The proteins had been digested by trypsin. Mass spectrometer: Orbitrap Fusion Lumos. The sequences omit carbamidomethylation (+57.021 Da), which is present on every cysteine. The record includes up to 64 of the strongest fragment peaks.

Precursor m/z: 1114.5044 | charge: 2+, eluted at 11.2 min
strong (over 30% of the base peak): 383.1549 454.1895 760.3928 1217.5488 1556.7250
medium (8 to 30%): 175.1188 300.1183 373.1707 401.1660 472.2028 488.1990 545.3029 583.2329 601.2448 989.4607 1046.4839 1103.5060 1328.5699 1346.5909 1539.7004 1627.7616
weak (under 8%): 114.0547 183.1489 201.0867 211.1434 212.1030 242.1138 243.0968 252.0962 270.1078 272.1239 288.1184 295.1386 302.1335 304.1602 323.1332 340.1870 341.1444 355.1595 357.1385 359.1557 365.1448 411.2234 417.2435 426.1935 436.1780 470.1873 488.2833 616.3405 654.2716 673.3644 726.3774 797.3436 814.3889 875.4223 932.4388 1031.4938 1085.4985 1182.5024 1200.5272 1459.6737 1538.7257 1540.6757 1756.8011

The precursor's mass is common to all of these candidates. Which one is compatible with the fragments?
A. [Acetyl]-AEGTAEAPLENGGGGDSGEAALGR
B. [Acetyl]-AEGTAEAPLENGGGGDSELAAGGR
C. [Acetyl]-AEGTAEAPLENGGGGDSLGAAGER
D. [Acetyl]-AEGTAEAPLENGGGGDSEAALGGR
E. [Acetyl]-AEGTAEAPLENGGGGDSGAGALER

E, [Acetyl]-AEGTAEAPLENGGGGDSGAGALER. The counts of b and y ions that match are 22 for A, 21 for B, 22 for C, 21 for D and 26 for E.

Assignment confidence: almost certain, 99%
Fragment matches:
- y17, 1556.73
- b5-H2O, 454.19
- y8, 760.39
- b4-H2O, 383.15
- y14, 1217.55
- y13, 1103.51
- b4, 401.17
- y15, 1346.59
- b3, 300.12
- y18, 1627.76
- y17-NH3, 1539.70
- b6-H2O, 583.23
- b5, 472.20
- y1, 175.12
- y5, 545.30
- y12, 1046.48
- b6, 601.24
- y11, 989.46
- y15-H2O, 1328.57
- a4, 373.17
- b2, 243.10
- y7, 673.36
- int(EGT-H2O), 270.11
- int(PLE), 340.19
- int(PL-CO), 183.15
- y3, 417.24
- int(AE), 201.09
- y2, 304.16
- y10, 932.44
- y19, 1756.80
- int(EGTA), 359.16
- y14-NH3, 1200.53
- int(PL), 211.14
- y9, 875.42
- y16, 1459.67
- y6, 616.34
- y17-H2O, 1538.73
- b1, 114.05
- int(TAE), 302.13
- a3, 272.12
- b7-H2O, 654.27
- y4, 488.28
- int(EGT), 288.12
- int(EAPL), 411.22
- y13-H2O, 1085.50
- y18^2, 814.39